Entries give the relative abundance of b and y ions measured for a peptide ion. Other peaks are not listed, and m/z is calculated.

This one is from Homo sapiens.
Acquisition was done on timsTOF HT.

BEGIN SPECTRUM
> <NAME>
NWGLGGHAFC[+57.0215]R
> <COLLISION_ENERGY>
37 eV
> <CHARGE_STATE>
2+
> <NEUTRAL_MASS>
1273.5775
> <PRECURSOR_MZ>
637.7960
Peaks
301.130 / 100 = b2, 482.218 / 79 = y3, 553.255 / 40 = y4, 747.336 / 32 = y6, 804.357 / 61 = y7, 917.441 / 84 = y8, 974.463 / 33 = y9
END SPECTRUM

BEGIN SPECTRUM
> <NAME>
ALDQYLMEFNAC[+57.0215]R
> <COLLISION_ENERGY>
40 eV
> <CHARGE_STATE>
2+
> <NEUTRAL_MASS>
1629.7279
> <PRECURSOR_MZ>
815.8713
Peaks
520.230 / 93 = y4, 591.277 / 32 = b5, 667.298 / 39 = y5, 704.361 / 29 = b6, 796.341 / 100 = y6, 927.381 / 83 = y7, 1040.465 / 94 = y8, 1203.529 / 44 = y9
END SPECTRUM

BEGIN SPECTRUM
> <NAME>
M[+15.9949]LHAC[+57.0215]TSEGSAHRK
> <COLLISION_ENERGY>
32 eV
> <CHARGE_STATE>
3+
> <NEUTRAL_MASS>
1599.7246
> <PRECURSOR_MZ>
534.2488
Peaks
398.186 / 87 = b3, 440.273 / 100 = y3, 469.223 / 84 = b4, 598.342 / 56 = y5, 655.363 / 79 = y6, 730.301 / 51 = b6, 784.406 / 53 = y7, 871.438 / 51 = y8, 972.486 / 48 = y9
END SPECTRUM

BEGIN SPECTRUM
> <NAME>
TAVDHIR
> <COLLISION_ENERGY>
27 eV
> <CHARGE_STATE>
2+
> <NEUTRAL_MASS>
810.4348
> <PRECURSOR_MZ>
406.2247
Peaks
288.203 / 18 = y2, 425.262 / 79 = y3, 524.246 / 5 = b5, 540.289 / 67 = y4, 639.357 / 100 = y5, 710.394 / 48 = y6
END SPECTRUM

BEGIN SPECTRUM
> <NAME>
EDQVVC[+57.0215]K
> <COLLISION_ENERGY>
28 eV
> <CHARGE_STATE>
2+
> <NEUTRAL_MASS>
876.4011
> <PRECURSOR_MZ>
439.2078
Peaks
307.143 / 100 = y2, 373.135 / 30 = b3, 406.212 / 67 = y3, 505.280 / 70 = y4, 571.272 / 44 = b5, 633.339 / 20 = y5, 731.303 / 37 = b6, 748.366 / 26 = y6
END SPECTRUM

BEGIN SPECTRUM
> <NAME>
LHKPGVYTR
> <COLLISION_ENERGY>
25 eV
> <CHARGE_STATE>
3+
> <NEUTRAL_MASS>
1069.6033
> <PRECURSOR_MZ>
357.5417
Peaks
276.167 / 61 = y2, 379.245 / 50 = b3, 410.737 / 90 = y7^2+, 439.230 / 70 = y3, 538.298 / 66 = y4, 595.320 / 29 = y5, 632.388 / 61 = b6, 692.373 / 100 = y6, 820.468 / 54 = y7
END SPECTRUM